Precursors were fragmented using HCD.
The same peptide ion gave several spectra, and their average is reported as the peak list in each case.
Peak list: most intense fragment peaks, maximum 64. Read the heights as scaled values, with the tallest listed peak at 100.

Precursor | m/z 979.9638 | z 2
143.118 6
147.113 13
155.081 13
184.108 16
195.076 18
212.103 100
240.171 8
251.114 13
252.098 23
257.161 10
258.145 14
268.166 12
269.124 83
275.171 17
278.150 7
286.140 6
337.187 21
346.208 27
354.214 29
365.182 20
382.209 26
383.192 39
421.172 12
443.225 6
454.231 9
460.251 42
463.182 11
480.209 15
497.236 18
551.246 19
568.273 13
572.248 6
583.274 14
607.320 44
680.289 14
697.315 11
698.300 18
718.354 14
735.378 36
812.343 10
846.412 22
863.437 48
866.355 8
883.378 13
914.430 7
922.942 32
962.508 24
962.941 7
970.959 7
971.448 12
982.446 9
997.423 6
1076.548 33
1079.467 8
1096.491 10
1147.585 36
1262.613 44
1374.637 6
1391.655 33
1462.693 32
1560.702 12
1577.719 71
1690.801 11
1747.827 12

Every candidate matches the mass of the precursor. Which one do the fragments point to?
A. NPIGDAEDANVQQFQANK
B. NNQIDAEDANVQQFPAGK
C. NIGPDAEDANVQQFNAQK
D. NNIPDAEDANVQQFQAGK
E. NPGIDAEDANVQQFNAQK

NPGIDAEDANVQQFNAQK (E).

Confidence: 0.99
Assigned peaks: 147.113 -> y1, 155.081 -> int PG, 184.108 -> a2, 195.076 -> b2-NH3, 212.103 -> b2, 251.114 -> b3-H2O, 252.098 -> b3-NH3, 257.161 -> y2-H2O, 258.145 -> y2-NH3, 268.166 -> int PGI, 269.124 -> b3, 275.171 -> y2, 286.140 -> int GID, 346.208 -> y3, 354.214 -> a4, 365.182 -> b4-NH3, 382.209 -> b4, 383.192 -> int PGID, 443.225 -> y4-NH3, 454.231 -> int PGIDA, 460.251 -> y4, 480.209 -> b5-NH3, 497.236 -> b5, 551.246 -> b6-NH3, 568.273 -> b6, 583.274 -> int PGIDAE, 607.320 -> y5, 680.289 -> b7-NH3, 697.315 -> b7, 718.354 -> y6-NH3, 735.378 -> y6, 812.343 -> b8, 846.412 -> y7-NH3, 863.437 -> y7, 866.355 -> b9-NH3, 883.378 -> b9, 914.430 -> y17-NH3++, 922.942 -> y17++, 962.508 -> y8, 970.959 -> precursor-H2O++, 971.448 -> precursor-NH3++, 997.423 -> b10, 1076.548 -> y9, 1079.467 -> b11-NH3, 1096.491 -> b11, 1147.585 -> y10, 1262.613 -> y11, 1374.637 -> y12-NH3, 1391.655 -> y12, 1462.693 -> y13, 1560.702 -> y14-NH3, 1577.719 -> y14, 1690.801 -> y15, 1747.827 -> y16